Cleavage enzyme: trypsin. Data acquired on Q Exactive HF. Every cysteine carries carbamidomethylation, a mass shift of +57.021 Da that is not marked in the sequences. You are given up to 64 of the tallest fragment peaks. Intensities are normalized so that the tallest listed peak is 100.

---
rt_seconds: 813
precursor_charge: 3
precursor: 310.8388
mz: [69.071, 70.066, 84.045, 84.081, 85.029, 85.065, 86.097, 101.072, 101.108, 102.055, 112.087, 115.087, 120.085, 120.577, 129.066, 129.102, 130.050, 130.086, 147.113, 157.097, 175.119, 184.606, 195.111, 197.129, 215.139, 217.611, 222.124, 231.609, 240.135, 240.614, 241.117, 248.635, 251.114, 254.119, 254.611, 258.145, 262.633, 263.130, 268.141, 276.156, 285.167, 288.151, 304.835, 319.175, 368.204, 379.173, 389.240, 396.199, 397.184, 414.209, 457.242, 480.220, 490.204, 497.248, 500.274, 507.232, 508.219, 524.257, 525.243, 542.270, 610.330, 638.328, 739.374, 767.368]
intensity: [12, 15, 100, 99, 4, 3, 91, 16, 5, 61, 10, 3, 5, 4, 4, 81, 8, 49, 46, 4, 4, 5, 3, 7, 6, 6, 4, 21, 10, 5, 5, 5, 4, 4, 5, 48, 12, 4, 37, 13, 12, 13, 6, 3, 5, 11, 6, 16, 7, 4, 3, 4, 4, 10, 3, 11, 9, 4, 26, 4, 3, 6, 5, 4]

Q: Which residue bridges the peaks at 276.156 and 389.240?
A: Observed 113.084, residue mass 113.084, matched to leucine or isoleucine (L/I).

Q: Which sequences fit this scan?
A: QRQELEK (prob. 95%)

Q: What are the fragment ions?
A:
imm E-H2O: 84.045
imm K-NH3: 84.081
imm L/I: 86.097
a_1: 101.072
imm K: 101.108
imm E: 102.055
imm R-NH3: 112.087
y_1-H2O: 129.102
y_1-NH3: 130.086
y_1: 147.113
y_2-H2O: 258.145
b_4-H2O++: 262.633
b_2-NH3: 268.141
y_2: 276.156
b_2: 285.167
prec-H2O+++: 304.835
b_5-H2O++: 319.175
y_3: 389.240
b_3-NH3: 396.199
RQE internal: 414.209
y_4-H2O: 500.274
b_4-H2O: 524.257
b_4-NH3: 525.243
b_4: 542.270
b_5-NH3: 638.328
b_6-NH3: 767.368

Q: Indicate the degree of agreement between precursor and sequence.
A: The error is +1.6 ppm, given a calculated m/z of 310.8383.

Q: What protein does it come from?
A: Myosin-9 (MYH9, P35579), residues 1042 to 1048.